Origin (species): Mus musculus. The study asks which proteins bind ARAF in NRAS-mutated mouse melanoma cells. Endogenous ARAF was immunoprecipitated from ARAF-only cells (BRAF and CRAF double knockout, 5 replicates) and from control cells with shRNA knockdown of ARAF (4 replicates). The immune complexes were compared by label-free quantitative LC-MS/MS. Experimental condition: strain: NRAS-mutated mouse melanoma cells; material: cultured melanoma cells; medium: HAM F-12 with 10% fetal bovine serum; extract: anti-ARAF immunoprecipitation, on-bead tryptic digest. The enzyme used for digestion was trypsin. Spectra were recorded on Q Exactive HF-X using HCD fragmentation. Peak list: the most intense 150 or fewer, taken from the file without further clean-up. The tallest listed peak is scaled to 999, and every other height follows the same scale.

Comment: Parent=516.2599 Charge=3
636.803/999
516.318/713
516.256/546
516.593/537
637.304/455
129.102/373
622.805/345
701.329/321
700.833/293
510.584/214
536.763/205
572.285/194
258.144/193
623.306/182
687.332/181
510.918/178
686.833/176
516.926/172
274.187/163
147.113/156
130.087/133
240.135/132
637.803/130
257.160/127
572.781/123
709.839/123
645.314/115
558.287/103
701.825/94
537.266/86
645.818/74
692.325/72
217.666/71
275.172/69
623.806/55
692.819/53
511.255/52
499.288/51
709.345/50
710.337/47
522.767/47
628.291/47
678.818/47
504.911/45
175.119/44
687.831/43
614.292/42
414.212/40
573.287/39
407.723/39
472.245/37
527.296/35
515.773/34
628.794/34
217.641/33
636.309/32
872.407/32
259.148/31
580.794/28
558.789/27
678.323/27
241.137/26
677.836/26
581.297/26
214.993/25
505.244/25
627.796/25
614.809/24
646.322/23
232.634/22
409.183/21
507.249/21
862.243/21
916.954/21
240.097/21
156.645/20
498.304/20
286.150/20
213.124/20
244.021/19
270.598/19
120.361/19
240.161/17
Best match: REQLMREEAEQK (99%)
Mods: none
Precursor error: +0.6 ppm
Intensity explained: 62%
Cleavages seen: 9 of 11
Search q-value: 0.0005
Protein's organism: Mus musculus
Residues whose order the peaks leave open: R1-E2, M5-R6
Matched peaks: 129.102 y1-H2O, 130.087 y1-NH3, 147.113 y1, 257.160 y2-H2O, 258.144 y2-NH3, 259.148 y2-NH3 isotope, 275.172 y2, 286.150 b2, 407.723 b6++, 414.212 b3, 472.245 b7++, 510.584 precursor-NH3+++, 510.918 precursor-NH3+++ isotope, 511.255 precursor-NH3+++ 2nd isotope, 527.296 b4, 536.763 b8++, 537.266 b8++ isotope, 558.287 y9-H2O++, 558.789 y9-H2O++ isotope, 572.285 b9++, 572.781 b9++ isotope, 573.287 b9++ 2nd isotope, 622.805 y10-NH3++, 623.306 y10-NH3++ isotope, 623.806 y10-NH3++ 2nd isotope, 627.796 b10-H2O++, 628.291 b10-NH3++, 628.794 b10-NH3++ isotope, 636.803 b10++, 637.304 b10++ isotope, 637.803 b10++ 2nd isotope, 686.833 y11-H2O++, 687.332 y11-NH3++, 687.831 y11-NH3++ isotope, 692.325 b11-NH3++, 700.833 b11++, 701.329 b11++ isotope, 701.825 b11++ 2nd isotope, 872.407 y7-NH3